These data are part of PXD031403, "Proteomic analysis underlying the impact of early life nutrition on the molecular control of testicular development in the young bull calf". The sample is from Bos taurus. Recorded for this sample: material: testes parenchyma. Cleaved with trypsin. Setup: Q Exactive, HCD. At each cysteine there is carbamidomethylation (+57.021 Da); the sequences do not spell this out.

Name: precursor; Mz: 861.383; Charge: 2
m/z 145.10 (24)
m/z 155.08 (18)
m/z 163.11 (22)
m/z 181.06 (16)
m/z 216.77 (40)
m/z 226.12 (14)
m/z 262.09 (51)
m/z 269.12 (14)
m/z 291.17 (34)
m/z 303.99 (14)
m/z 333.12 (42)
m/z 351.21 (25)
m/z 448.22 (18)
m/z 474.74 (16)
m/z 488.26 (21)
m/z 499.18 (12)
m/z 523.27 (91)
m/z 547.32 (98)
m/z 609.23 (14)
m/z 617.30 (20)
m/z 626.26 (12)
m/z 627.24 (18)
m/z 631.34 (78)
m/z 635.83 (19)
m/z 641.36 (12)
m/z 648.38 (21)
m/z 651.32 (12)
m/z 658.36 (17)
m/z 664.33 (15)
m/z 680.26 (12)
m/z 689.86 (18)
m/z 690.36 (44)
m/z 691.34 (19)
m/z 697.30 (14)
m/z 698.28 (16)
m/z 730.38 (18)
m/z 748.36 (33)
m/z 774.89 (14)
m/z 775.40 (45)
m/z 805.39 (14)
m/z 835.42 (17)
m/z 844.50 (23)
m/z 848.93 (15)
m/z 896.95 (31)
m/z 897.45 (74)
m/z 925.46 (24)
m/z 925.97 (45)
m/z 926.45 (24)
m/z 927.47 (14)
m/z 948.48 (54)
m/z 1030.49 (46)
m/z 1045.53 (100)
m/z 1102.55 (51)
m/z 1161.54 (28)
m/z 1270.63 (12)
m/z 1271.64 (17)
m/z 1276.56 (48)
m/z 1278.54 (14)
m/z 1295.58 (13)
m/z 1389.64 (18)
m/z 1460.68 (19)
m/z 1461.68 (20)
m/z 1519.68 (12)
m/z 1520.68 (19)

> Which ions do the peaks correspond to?
488.26 y4, 617.30 y5, 730.38 y6, 1030.49 y9, 1161.54 y10, 1276.56 y11, 1389.64 y12, 1460.68 y13, 262.09 b2, 333.12 b3, 269.12 b3-CH4SO, 1461.68 y13 M+1

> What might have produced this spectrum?
  NM(ox)ALDMGNEIEAQNR (confidence 99%)

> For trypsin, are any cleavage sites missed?
Zero missed sites.

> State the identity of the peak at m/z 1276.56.
That peak, m/z 1276.56, is y11: the last 11 residues (DMGNEIEAQNR), charge 1+.

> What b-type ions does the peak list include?
b2 and b3.